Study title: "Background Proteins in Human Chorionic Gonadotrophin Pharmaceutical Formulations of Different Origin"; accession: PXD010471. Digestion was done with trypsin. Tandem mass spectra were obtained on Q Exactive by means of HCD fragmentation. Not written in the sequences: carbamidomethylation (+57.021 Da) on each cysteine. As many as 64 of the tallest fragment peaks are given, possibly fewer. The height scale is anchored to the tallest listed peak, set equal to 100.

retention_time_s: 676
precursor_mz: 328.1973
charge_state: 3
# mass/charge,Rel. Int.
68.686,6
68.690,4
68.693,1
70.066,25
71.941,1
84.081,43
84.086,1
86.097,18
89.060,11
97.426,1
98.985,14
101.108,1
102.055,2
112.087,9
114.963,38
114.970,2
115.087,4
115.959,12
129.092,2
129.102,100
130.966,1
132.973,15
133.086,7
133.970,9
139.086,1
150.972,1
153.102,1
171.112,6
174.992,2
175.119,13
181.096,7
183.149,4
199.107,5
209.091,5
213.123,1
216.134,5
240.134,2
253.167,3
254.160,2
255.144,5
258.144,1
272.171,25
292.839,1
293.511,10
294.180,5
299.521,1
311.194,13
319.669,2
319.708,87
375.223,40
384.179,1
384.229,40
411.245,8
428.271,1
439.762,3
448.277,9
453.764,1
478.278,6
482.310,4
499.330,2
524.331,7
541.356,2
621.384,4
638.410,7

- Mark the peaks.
  70.066 is imm. P | 84.081 is imm. K-NH3 | 86.097 is imm. L/I | 101.108 is imm. K | 102.055 is imm. E | 112.087 is imm. R-NH3 | 175.119 is y1 | 199.107 is b2-NH3 | 216.134 is b2 | 240.134 is int. KE-H2O | 254.160 is y2-H2O | 255.144 is y2-NH3 | 258.144 is int. KE | 272.171 is y2 | 311.194 is y5-NH3(2+) | 319.708 is y5(2+) | 375.223 is y6-H2O(2+) | 384.229 is y6(2+) | 411.245 is y3-NH3 | 428.271 is y3 | 439.762 is y7-NH3(2+) | 448.277 is y7(2+) | 524.331 is y4-NH3 | 541.356 is y4 | 621.384 is y5-NH3 | 638.410 is y5

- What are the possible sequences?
  SKEPLRPR (0.99)

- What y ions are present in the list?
  y1, y2, y3, y4, y5, y6 and y7.

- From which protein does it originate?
  Choriogonadotropin subunit beta variant 1 (CGB1, A6NKQ9), residues 51 to 58 (other genes whose proteins hold it: 2).

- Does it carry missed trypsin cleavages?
  The enzyme failed to cut after K2, giving a count of 1.